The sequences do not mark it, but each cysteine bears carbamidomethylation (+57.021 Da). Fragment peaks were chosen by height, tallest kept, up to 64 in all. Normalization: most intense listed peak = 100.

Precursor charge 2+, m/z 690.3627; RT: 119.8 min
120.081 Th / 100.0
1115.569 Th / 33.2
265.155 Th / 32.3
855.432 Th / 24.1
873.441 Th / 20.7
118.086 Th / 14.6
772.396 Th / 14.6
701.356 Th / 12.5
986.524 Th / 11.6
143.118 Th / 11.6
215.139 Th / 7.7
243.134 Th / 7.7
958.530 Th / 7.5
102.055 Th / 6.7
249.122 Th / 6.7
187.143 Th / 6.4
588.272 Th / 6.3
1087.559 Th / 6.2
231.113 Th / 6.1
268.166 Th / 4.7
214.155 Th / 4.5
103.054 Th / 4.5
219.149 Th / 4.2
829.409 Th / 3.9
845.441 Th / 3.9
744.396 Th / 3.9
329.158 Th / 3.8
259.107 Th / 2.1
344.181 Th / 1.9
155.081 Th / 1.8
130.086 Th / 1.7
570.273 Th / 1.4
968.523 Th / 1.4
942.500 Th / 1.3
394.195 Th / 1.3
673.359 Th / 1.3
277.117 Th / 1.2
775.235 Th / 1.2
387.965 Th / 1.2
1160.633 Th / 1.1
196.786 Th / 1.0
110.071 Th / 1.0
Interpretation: RGDASTLATIEFV, firm
Calculated monoisotopic mass: 1378.7092 Da
Precursor error: +1.2 ppm
Share of listed intensity explained: 85%
Cleavages seen: 8 of 12
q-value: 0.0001
From protein: Large ribosomal subunit protein bL17 (rplQ, P56042)
Protein's organism: Helicobacter pylori
Order not fixed by the main ion series: R1-D3, A4-T6
Marked peaks: 118.086 [y1], 265.155 [y2], 394.195 [y3], 329.158 [b3], 588.272 [b6], 701.356 [b7], 772.396 [b8], 873.441 [b9], 986.524 [b10], 1115.569 [b11], 855.432 [b9-H2O], 968.523 [b10-H2O], 673.359 [a7], 744.396 [a8], 845.441 [a9], 958.530 [a10], 187.143 [internal TL-CO], 215.139 [internal TL], 243.134 [internal IE], 249.122 [internal EF-CO], 259.107 [internal EF-H2O], 277.117 [internal EF], 344.181 [internal TIE], 102.055 [imm(E)], 120.081 [imm(F)]

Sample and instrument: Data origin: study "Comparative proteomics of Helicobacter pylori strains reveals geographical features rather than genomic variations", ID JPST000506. Experimental condition: organism: Helicobacter pylori. Enzymatic digestion was performed using trypsin.